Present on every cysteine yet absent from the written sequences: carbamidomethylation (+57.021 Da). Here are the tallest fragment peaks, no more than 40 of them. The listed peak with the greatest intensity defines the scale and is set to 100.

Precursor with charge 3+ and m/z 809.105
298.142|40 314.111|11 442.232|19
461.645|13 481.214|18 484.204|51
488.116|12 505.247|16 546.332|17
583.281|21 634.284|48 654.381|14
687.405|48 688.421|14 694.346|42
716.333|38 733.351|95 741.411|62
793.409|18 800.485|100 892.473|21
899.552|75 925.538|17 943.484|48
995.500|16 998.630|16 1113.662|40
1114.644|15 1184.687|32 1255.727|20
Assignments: 687.405 y6, 800.485 y7, 899.552 y8, 998.630 y9, 1113.662 y10, 1184.687 y11, 1255.727 y12, 741.411 y14 2+, 634.284 b5, 733.351 b6, 943.484 b8, 716.333 b6-NH3, 298.142 internal PEA, 442.232 internal VIND, 484.204 internal PEAAD
Candidate peptides:
1. VEYQNVPLPEAADVVINDVLVK as its M+1 isotope: high
Mods: none
Monoisotopic mass: 2423.2948 Da
Bonds covered: 10 of 21
Order not fixed by the main ion series: V1-N5, P7-L8, P9-E10, N17-K22

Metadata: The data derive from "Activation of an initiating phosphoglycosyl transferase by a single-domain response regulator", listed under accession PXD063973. The sample comes from Myxococcus xanthus DK 1622. Sample details: strain: DK1622 background; material: cells. Digestion: trypsin. Spectra from Orbitrap Exploris 480, fragmentation method HCD.